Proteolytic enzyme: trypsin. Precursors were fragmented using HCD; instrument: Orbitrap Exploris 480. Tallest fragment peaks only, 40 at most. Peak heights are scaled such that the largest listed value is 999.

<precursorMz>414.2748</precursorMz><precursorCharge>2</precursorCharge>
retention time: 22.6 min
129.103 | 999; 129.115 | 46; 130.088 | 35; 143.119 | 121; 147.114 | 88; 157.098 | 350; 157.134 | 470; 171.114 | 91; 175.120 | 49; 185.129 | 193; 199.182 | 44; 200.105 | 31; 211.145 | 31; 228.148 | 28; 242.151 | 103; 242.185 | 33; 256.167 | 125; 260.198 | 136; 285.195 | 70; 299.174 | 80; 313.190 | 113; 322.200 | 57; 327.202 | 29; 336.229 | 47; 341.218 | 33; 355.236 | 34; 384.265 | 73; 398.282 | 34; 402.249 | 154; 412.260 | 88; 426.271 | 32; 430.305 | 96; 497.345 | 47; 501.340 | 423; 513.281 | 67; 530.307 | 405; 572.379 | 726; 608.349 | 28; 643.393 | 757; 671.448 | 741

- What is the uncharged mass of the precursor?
  Result 826.535 Da; calc: (m/z − 1.00728) × 2.

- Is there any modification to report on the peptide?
  No modification to report.

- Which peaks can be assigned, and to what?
  a2 (129.103); y1-NH3 (130.088); int. VA-CO (143.119); y1 (147.114); b2 (157.098); int. VA (171.114); int. AAG (200.105); int. VAA (242.151); y2-H2O (242.185); b3 (256.167); y2 (260.198); int. VAAG (299.174); int. AAGI (313.190); b4 (327.202); y7 2+ (336.229); int. VVAA (341.218); int. AGIL (355.236); y4 (430.305); y5 (501.340); y6 (572.379); y7 (671.448)

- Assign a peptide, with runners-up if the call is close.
  * GVVAAGILK, probability 0.99

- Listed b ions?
  b2, b3 and b4.

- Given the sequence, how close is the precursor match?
  The calculated value is m/z 414.2711, and the resulting error is +8.9 ppm.